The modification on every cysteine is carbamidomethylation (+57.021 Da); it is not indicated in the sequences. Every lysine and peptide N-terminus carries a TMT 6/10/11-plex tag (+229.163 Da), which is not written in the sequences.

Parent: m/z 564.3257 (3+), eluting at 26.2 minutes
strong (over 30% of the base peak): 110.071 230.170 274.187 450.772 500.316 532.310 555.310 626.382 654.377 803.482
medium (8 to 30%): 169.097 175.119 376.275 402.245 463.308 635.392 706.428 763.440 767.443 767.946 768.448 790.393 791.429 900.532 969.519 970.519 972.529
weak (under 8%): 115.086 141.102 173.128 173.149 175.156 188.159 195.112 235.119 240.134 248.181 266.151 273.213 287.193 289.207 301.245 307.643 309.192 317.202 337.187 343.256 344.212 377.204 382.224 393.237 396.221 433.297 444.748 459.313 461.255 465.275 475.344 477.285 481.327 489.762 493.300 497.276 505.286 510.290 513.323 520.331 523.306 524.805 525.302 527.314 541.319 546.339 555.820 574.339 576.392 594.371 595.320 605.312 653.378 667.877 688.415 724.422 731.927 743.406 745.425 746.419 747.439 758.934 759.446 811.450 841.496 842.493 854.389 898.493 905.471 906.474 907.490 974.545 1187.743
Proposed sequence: GGPNVHPPAATSK
Confidence: 0.99
PTMs: only the fixed ones; Formula: C69[13C]8H125N19[15N]2O21; Bonds covered: 10 of 12; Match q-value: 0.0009; Protein: PHD finger protein 3 (Phf3, B2RQG2); Measured neutral mass: 1689.955 Da; Order not fixed by the main ion series: P3-N4, A10-T11
Labelled peaks: {"110.071": "imm(H)", "230.170": "cleaved tag", "240.134": "PAA internal", "266.151": "PPA internal", "287.193": "b1", "309.192": "y4-H2O(2+)", "337.187": "PPAA internal", "344.212": "b2", "376.275": "y1", "393.237": "y6-H2O(2+)", "396.221": "b6(2+)", "402.245": "y6(2+)", "444.748": "b7(2+)", "450.772": "y7(2+)", "463.308": "y2", "510.290": "y8-H2O(2+)", "527.314": "a4", "555.310": "b4", "626.382": "a5", "635.392": "y4", "654.377": "b5", "688.415": "y5-H2O", "706.428": "y5", "763.440": "a6", "791.429": "b6", "803.482": "y6", "900.532": "y7"}

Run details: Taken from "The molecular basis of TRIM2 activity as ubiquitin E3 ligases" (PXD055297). The study covers Homo sapiens and Mus musculus. Conditions of this sample: method: TMT isobaric labelling, high pH reversed-phase fractionation, nanoLC-MS/MS DDA; fraction: fraction 11. The proteins underwent trypsin digestion. Acquired with HCD fragmentation.